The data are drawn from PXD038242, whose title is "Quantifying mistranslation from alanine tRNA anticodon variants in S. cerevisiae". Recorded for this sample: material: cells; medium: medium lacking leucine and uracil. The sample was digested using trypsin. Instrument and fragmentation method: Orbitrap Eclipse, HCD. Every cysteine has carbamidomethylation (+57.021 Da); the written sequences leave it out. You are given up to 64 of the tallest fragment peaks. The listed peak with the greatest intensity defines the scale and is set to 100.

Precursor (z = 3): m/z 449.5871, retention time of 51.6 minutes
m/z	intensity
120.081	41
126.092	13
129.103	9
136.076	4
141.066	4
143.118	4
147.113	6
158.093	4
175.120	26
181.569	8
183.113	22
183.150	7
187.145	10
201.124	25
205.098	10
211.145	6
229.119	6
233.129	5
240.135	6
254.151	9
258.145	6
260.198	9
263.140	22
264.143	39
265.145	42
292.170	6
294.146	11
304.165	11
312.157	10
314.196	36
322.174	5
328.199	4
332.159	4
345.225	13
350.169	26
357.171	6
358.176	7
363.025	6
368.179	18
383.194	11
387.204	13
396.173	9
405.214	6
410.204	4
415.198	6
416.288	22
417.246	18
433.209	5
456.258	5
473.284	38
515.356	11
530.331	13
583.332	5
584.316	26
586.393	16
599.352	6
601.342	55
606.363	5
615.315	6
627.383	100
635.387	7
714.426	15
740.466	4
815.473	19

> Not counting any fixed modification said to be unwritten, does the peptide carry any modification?
Yep: acetylation on K10.

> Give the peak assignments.
120.081 F immonium, 126.092 K(ac)-NH3 immonium, 143.118 K(ac) immonium, 158.093 y_1-NH3, 175.120 y_1, 201.124 a_2, 229.119 b_2, 240.135 internal GVT-H2O, 258.145 internal GVT, 304.165 internal VFG, 328.199 y_2-NH3, 345.225 y_2, 358.176 b_3-H2O, 405.214 a_4, 415.198 b_4-H2O, 433.209 b_4, 456.258 y_3-NH3, 473.284 y_3, 583.332 y_4-H2O, 584.316 y_4-NH3, 601.342 y_4, 615.315 b_6-H2O, 714.426 y_5, 815.473 y_6

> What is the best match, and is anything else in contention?
EVFGVTLQQK[Acetyl]R
Match probability: 99%
Next best: n/a